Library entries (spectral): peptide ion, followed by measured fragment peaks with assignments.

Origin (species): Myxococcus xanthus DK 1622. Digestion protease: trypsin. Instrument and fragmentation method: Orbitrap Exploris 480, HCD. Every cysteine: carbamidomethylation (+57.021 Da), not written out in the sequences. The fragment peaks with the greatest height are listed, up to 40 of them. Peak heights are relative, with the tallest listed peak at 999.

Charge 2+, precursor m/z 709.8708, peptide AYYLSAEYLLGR
<peaks>
1. 262.140   191
2. 274.123   80
3. 286.141   49
4. 293.114   60
5. 299.140   999
6. 317.127   93
7. 327.134   232
8. 350.134   74
9. 373.187   78
10. 377.167   127
11. 398.172   154 b(3)
12. 428.163   59
13. 505.263   243
14. 529.283   56
15. 579.820   85
16. 589.302   75
17. 604.330   163
18. 621.373   62 y(5)
19. 623.335   58
20. 660.333   67
21. 750.414   111 y(6)
22. 759.888   241
23. 790.413   288
24. 809.424   61
25. 821.450   166 y(7)
26. 837.931   207
27. 885.449   56
28. 893.444   129
29. 902.452   330
30. 903.492   131
31. 908.484   456 y(8)
32. 983.991   104
33. 1014.518   99
34. 1021.566   239 y(9)
35. 1031.552   127
36. 1146.580   420
37. 1158.630   50
38. 1184.634   168 y(10)
39. 1245.649   308
40. 1358.737   142
</peaks>
Match probability: 99%